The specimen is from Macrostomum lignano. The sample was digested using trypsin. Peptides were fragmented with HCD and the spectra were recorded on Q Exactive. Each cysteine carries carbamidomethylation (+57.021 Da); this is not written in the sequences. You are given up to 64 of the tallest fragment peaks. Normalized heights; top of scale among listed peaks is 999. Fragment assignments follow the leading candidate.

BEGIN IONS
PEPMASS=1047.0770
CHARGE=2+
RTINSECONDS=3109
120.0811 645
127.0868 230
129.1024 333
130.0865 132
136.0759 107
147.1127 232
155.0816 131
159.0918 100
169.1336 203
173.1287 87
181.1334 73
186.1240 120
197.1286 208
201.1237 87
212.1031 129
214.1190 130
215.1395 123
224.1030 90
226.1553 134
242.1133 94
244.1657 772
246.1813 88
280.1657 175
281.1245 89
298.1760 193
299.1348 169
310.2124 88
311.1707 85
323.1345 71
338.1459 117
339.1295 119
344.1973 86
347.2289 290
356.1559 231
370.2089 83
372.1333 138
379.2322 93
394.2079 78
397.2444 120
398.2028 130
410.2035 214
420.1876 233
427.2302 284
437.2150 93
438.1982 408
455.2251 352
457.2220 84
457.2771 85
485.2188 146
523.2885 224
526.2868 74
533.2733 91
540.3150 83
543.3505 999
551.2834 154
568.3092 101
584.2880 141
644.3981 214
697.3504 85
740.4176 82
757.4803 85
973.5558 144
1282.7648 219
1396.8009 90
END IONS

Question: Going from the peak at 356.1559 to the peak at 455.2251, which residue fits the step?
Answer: The match is valine (V): gap 99.0692, residue mass 99.0684.

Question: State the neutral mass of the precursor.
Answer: In daltons, 2092.139, from (m/z − 1.00728) × 2.

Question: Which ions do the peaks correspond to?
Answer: 147.11 -> y1; 246.18 -> y2; 347.23 -> y3; 543.35 -> y5; 644.40 -> y6; 757.48 -> y7; 973.56 -> y9; 1282.76 -> y12; 1396.80 -> y13; 155.08 -> b2; 242.11 -> b3; 356.16 -> b4; 455.23 -> b5; 568.31 -> b6; 697.35 -> b7; 129.10 -> y1-H2O; 130.09 -> y1-NH3; 224.10 -> b3-H2O; 338.15 -> b4-H2O; 339.13 -> b4-NH3; 437.22 -> b5-H2O; 438.20 -> b5-NH3; 551.28 -> b6-NH3; 127.09 -> a2; 214.12 -> a3; 427.23 -> a5; 540.32 -> a6; 169.13 -> int(PV-CO); 173.13 -> int(LS-CO); 197.13 -> int(PV); 201.12 -> int(LS); 212.10 -> int(NP); 215.14 -> int(LT); 280.17 -> int(TPV-H2O); 281.12 -> int(PSN-H2O); 298.18 -> int(TPV); 299.13 -> int(PSN); 310.21 -> int(PVL); 311.17 -> int(NPV); 397.24 -> int(PVLS); 398.20 -> int(PSNV); 526.29 -> int(PVLSE)

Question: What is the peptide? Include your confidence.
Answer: GPSNVIENPVLSELTPVTVK (confidence 99%)

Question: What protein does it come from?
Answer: Vitellogenin domain-containing protein (BOX15_Mlig024341g3, A0A267GF58), residues 1002 to 1021; number of other genes with the same peptide: 4.

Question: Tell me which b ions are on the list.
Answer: b2, b3, b4, b5, b6 and b7.

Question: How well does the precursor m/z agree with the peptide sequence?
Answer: Calc. m/z 1047.0781, error -1.0 ppm.